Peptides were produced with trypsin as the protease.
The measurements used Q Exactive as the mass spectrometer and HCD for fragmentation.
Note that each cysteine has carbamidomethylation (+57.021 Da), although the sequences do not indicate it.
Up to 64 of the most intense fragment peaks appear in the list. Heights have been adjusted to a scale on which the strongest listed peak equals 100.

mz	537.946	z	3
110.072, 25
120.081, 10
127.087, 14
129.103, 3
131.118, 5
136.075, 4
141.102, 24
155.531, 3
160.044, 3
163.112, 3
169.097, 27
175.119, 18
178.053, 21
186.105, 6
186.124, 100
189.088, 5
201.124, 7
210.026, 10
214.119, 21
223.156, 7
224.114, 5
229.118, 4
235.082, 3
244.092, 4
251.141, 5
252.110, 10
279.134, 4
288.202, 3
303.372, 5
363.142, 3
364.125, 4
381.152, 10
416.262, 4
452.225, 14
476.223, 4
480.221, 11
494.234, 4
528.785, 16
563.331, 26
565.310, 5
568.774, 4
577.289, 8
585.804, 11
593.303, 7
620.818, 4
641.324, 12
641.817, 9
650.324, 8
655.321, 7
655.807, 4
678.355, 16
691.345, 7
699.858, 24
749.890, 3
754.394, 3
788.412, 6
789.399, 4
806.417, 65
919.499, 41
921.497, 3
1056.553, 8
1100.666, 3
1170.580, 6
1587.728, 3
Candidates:
1) NVVENHIQDFQLR (0.99)
Chemical formula: C70H110N22O22 | Calculated monoisotopic mass: 1610.8165 Da | Cleavages seen: 11 of 12 | Measured neutral mass: 1610.816 Da
Marked peaks:
  175.119 y1
  288.202 y2
  416.262 y3
  563.331 y4
  678.355 y5
  919.499 y7
  1056.553 y8
  528.785 y8 2+
  585.804 y9 2+
  650.324 y10 2+
  699.858 y11 2+
  214.119 b2
  806.417 b7
  577.289 y9-NH3 2+
  641.324 y10-H2O 2+
  641.817 y10-NH3 2+
  691.345 y11-NH3 2+
  788.412 b7-H2O
  789.399 b7-NH3
  186.124 a2
  201.124 int VE-CO
  224.114 int NH-CO
  229.118 int VE
  244.092 int EN
  252.110 int NH
  363.142 int ENH-H2O
  381.152 int ENH
  480.221 int VENH
  494.234 int ENHI
  110.072 imm H
  120.081 imm F